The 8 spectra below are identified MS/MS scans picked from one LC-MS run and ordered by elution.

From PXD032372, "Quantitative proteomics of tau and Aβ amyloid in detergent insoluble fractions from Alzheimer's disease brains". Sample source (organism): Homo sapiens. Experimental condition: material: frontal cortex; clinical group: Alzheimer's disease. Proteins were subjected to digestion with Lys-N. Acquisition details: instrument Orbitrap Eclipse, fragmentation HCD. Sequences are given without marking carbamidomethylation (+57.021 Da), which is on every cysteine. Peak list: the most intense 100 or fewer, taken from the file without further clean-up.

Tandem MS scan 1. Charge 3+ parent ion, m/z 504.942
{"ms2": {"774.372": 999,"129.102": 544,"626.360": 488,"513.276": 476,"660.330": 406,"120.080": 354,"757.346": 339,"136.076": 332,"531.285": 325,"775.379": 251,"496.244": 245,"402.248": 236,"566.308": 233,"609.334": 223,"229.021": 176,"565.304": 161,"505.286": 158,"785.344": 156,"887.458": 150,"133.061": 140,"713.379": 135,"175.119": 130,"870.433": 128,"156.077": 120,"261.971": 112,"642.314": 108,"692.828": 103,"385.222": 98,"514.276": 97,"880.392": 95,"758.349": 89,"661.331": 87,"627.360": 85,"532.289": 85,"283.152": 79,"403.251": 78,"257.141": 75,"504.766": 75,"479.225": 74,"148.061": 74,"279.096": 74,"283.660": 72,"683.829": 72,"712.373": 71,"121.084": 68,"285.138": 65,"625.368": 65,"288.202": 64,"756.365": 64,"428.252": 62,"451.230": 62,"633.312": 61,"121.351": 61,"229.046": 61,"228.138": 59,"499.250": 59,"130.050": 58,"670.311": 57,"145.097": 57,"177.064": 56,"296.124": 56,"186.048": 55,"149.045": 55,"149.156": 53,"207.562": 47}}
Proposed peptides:
1. KQQQLLNEENLR, 99%
Peaks accounted for:
120.08: b2-H2O(2+)
175.12: y1
257.14: b4(2+)
288.20: y2
385.22: b3
402.25: y3
403.25: y3 13C
496.24: b4-NH3
513.28: b4
514.28: b4 13C
531.29: y4
532.29: y4 13C
609.33: b5-NH3
626.36: b5
627.36: b5 13C
642.31: y5-H2O
660.33: y5
661.33: y5 13C
756.37: y6-H2O
757.35: y6-NH3
758.35: y6-NH3 13C
774.37: y6
775.38: y6 13C
870.43: y7-NH3
887.46: y7

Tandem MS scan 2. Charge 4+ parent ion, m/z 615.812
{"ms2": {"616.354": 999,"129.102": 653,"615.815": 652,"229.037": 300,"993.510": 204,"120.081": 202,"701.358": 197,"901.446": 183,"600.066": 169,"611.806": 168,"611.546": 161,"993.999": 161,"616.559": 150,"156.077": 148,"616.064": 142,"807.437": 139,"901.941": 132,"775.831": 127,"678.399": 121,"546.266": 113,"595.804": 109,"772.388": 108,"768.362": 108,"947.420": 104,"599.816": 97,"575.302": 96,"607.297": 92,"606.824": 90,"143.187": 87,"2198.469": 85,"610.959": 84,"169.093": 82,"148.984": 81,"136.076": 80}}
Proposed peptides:
1. KM(ox)AQALEELRSQHDEQVRLY, 90%
Peaks accounted for:
136.08: imm Y
546.27: b5
599.82: parent-CH4SO(4+)
600.07: parent-CH4SO(4+) 13C
611.55: parent-NH3(4+)
615.82: parent(4+)
616.06: parent(4+) 13C
678.40: y5
701.36: b12(2+)
772.39: y12(2+)
807.44: y6
901.45: y14(2+)
901.94: y14(2+) 13C
993.51: y16(2+)

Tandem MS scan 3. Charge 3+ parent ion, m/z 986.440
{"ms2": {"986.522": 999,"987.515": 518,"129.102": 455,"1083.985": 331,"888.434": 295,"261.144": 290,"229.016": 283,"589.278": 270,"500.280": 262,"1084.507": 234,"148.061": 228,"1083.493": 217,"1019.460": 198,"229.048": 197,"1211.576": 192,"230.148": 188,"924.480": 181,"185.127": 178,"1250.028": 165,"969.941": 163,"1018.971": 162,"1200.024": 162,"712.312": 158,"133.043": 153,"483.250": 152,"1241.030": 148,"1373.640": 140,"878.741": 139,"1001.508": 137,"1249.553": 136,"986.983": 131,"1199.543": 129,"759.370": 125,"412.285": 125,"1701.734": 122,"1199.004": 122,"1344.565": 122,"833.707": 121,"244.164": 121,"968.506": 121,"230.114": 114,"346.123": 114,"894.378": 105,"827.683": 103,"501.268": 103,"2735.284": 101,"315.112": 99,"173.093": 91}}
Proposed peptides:
1. KAVIKNADM(ox)SEEM(ox)QQDSVECATQALE, 90%
Peaks accounted for:
133.04: imm C(cam)
148.06: y1
261.14: y2
412.29: b4
1018.97: b18(2+)
1083.49: b19(2+)
1083.99: b19(2+) 13C
1199.00: b21(2+)
1241.03: b22-NH3(2+)
1249.55: b22(2+)

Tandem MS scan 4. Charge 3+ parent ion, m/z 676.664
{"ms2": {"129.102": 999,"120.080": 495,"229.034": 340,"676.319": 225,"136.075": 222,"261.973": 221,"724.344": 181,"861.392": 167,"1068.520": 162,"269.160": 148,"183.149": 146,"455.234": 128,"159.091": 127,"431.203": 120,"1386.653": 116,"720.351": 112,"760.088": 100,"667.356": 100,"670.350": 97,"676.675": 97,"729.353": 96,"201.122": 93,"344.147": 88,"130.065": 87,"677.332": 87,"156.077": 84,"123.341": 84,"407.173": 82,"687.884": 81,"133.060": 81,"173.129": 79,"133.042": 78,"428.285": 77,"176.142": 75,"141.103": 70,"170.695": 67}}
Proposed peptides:
1. KVDIDAPDVDVHGPDWHL, 90%
Peaks accounted for:
159.09: imm W
269.16: y2
344.15: int DID
431.20: y7(2+)
455.23: y3
720.35: y13-H2O(2+)
724.34: y6
729.35: y13(2+)
861.39: y7
1068.52: b10
1386.65: y12

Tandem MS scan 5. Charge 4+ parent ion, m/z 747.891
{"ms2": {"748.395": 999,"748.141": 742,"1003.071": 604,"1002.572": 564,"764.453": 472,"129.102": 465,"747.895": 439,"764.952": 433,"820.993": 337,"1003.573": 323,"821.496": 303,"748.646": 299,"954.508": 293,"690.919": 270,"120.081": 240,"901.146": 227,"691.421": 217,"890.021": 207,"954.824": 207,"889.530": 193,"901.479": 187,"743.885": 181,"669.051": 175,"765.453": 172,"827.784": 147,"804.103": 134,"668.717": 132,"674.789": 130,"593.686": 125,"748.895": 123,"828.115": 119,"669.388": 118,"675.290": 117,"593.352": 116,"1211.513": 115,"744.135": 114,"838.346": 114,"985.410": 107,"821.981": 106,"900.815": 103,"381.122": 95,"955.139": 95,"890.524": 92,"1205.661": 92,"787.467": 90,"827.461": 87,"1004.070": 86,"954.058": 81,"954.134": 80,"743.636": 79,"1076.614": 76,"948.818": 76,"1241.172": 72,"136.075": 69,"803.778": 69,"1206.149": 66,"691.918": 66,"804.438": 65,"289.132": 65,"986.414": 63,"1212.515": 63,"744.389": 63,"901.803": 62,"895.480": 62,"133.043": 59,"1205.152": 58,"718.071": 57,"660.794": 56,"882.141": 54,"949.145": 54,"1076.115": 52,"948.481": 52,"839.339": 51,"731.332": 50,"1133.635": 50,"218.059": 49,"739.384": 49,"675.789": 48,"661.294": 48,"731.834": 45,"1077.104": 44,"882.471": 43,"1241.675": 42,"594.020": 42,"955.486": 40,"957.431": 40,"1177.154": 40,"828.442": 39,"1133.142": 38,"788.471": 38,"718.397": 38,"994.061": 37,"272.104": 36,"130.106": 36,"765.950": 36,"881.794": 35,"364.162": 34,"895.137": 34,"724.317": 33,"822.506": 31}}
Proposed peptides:
1. KCGYAGSNFPEHIFPALVGRPIIRSTT, 99%
Peaks accounted for:
120.08: imm F
133.04: imm C(cam)
136.08: imm Y
218.06: int CG
272.10: b2-NH3
289.13: b2
364.16: int PEH
381.12: int CGY
593.35: y16(3+)
593.69: y16(3+) 13C
594.02: y16(3+) 13C2
668.72: y18(3+)
669.05: y18(3+) 13C
669.39: y18(3+) 13C2
674.79: b12(2+)
675.29: b12(2+) 13C
675.79: b12(2+) 13C2
690.92: y13(2+)
691.42: y13(2+) 13C
691.92: y13(2+) 13C2
724.32: b7
731.33: b13(2+)
731.83: b13(2+) 13C
743.64: parent-NH3(4+)
743.89: parent-NH3(4+) 13C
744.14: parent-NH3(4+) 13C2
744.39: parent-NH3(4+) 13C3
747.90: parent(4+)
748.14: parent(4+) 13C
748.40: parent(4+) 13C2
748.65: parent(4+) 13C3
764.45: y14(2+)
764.95: y14(2+) 13C
765.45: y14(2+) 13C2
765.95: y14(2+) 13C3
787.47: y7
788.47: y7 13C
803.78: y22(3+)
820.99: y15(2+)
821.50: y15(2+) 13C
827.46: y23(3+)
838.35: b8
881.79: y24(3+)
889.53: y16(2+)
900.82: y25(3+)
901.15: y25(3+) 13C
901.48: y25(3+) 13C2
954.06: y17(2+)
985.41: b9
986.41: b9 13C
994.06: y18-NH3(2+)
1002.57: y18(2+)
1003.07: y18(2+) 13C
1003.57: y18(2+) 13C2
1004.07: y18(2+) 13C3
1076.12: y19(2+)
1076.61: y19(2+) 13C
1133.14: y20(2+)
1133.64: y20(2+) 13C
1205.15: y22(2+)
1205.66: y22(2+) 13C
1211.51: b11
1212.52: b11 13C

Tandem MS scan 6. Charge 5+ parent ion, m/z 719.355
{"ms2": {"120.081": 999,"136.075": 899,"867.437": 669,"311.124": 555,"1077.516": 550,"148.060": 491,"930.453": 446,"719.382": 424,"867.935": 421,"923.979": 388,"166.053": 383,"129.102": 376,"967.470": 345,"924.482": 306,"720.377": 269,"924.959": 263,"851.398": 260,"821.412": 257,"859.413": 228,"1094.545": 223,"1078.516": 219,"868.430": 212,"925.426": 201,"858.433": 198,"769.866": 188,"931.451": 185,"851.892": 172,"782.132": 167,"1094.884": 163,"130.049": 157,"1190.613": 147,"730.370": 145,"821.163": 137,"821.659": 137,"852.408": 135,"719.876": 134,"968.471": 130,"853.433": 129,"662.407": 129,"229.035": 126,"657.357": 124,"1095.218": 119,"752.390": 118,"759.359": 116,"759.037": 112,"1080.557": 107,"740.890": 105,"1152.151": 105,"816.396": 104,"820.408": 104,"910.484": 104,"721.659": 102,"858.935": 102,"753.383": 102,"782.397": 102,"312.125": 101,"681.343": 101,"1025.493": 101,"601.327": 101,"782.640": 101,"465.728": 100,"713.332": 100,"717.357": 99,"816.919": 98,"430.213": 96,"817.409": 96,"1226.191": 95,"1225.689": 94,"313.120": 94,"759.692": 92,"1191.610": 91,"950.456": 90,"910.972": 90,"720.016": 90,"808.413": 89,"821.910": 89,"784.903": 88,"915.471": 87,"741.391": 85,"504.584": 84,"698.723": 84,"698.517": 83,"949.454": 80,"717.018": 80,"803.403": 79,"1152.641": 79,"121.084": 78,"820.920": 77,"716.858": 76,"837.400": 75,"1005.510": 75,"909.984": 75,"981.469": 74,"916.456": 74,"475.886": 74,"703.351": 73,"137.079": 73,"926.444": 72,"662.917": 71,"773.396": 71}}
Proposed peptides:
1. KNIQDNRVHCCLYFISPFGHGLRPVDVGFM(ox), 90%
Peaks accounted for:
120.08: imm F
121.08: imm F 13C
136.08: imm Y
137.08: imm Y 13C
166.05: y1
313.12: y2
475.89: b11(3+)
713.33: b11(2+)
769.87: b12(2+)
816.40: y15(2+)
851.40: b13(2+)
851.89: b13(2+) 13C
981.47: b15(2+)
Likely interfering peptide: KTASNVEEAFINTAKEIYE, 3+, precursor 719.69. Ions: y1 148.06, y2 311.12, b6 601.33, y5 681.34, b7 730.37, y7 853.43, b8 859.41, b9 930.45, y8 967.47, b10 1077.52, y9 1080.56

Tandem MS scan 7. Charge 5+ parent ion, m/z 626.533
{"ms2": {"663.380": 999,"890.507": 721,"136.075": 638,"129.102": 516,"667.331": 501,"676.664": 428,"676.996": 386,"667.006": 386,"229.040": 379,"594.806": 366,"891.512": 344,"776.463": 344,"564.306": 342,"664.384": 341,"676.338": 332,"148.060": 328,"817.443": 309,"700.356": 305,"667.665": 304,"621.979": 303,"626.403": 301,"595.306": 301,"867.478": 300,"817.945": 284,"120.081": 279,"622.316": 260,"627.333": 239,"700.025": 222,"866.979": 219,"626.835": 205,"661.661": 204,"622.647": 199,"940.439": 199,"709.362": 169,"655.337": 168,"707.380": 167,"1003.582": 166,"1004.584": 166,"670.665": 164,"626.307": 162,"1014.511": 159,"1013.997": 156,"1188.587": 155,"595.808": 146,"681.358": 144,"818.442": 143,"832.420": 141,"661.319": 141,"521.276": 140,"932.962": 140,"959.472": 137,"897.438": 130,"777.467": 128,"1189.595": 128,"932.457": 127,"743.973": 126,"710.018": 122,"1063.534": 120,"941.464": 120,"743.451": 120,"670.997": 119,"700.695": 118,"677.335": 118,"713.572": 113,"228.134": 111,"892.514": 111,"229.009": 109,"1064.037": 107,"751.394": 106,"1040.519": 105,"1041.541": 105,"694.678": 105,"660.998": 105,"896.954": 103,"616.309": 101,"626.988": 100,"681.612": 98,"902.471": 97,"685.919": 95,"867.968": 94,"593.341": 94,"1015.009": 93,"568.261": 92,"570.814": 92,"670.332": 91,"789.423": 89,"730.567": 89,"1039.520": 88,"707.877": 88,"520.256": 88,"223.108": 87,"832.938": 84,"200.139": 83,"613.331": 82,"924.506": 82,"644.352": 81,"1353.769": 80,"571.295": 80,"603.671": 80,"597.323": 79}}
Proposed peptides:
1. KTEISFRPNDPKSYEAYVLNIVRFLE, 99%
Peaks accounted for:
120.08: imm F
136.08: imm Y
148.06: y1
200.14: int LN-CO
228.13: int LN
564.31: y4
594.81: b10(2+)
595.31: b10(2+) 13C
595.81: b10(2+) 13C2
621.98: b16(3+)
622.32: b16(3+) 13C
622.65: b16(3+) 13C2
663.38: y5
664.38: y5 13C
676.34: b17(3+)
707.38: b12(2+)
707.88: b12(2+) 13C
709.36: b18(3+)
776.46: y6
777.47: y6 13C
832.42: b14(2+)
890.51: y7
891.51: y7 13C
892.51: y7 13C2
896.95: b15(2+)
932.46: b16(2+)
932.96: b16(2+) 13C
1003.58: y8
1004.58: y8 13C
1014.00: b17(2+)
1063.53: b18(2+)
1064.04: b18(2+) 13C
1188.59: b10
1189.60: b10 13C

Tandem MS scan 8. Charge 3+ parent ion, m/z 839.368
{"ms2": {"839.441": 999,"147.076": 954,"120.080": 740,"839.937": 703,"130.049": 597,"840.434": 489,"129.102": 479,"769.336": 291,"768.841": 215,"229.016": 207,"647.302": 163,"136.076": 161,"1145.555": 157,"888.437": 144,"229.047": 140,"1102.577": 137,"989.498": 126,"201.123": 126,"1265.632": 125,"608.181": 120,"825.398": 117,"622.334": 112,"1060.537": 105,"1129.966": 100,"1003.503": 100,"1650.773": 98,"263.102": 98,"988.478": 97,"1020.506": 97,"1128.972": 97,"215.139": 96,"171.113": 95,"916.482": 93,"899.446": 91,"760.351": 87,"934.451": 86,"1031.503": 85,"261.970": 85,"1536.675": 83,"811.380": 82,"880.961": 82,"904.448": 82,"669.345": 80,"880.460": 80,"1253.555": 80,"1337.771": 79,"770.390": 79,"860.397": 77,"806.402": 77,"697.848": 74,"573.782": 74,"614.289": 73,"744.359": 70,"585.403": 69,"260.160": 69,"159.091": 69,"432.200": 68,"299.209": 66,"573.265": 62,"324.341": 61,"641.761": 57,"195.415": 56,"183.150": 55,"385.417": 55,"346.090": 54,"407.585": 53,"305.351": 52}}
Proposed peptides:
1. KAVHADFFNDFEDLFDDDDIQ, 90%
Peaks accounted for:
120.08: imm F
130.05: y1-NH3
147.08: y1
171.11: int AV
260.16: y2
263.10: int DF
299.21: b3
346.09: int DDD
573.27: b10(2+)
622.33: b6
768.84: b13(2+)
769.34: b13(2+) 13C
825.40: b14(2+)
899.45: b8-NH3
916.48: b8
1128.97: b19(2+)
1145.56: b10
1536.68: b13